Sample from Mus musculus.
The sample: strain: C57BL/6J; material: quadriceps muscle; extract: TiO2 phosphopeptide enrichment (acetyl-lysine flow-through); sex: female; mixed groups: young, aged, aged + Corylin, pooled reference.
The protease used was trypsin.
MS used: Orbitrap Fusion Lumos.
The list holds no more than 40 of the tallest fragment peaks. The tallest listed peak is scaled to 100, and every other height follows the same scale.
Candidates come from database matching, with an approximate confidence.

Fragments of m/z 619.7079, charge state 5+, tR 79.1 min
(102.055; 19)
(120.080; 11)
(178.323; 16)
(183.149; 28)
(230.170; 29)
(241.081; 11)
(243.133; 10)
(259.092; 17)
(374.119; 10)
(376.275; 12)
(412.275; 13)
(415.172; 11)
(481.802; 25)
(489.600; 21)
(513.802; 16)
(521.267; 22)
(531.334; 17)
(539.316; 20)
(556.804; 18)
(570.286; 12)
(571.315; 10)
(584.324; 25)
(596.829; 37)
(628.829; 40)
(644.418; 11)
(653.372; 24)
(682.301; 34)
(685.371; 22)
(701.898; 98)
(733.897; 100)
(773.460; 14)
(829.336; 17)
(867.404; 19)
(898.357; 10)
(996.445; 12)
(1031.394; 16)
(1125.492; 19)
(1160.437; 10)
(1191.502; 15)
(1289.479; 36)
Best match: (+229.16)-S(+79.97)LGDM(+15.99)SDEELLLPIDDYLAM(+15.99)K(+229.16)R
How sure: confident
Chemical formula: C125[13C]8H219N28[15N]2O47PS2
Error: -0.8 ppm
Backbone bonds with an ion: 10 of 21
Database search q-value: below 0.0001
Precursor neutral mass: 3093.503 Da
Order taken from the database: S1-D4, S6-D7, Y17-R22
Fragment matches: 733.897 y10 2+; 701.898 y10-CH4SO 2+; 628.829 y8 2+; 596.829 y8-CH4SO 2+; 1289.479 b9; 682.301 b4; 230.170 cleaved tag; 481.802 y6-CH4SO 2+; 584.324 b4-H3PO4; 653.372 y9-CH4SO 2+; 685.371 y9 2+; 489.600 y10 3+; 539.316 y7-CH4SO 2+; 102.055 imm. E; 259.092 internal-EE; 829.336 b5; 1031.394 b7; 513.802 y6 2+; 1191.502 b9-H3PO4; 412.275 b2-H3PO4; 241.081 internal-EE-H2O; 571.315 y7 2+; 898.357 b6-H2O; 374.119 internal-DEE; 243.133 internal-EL; 1160.437 b8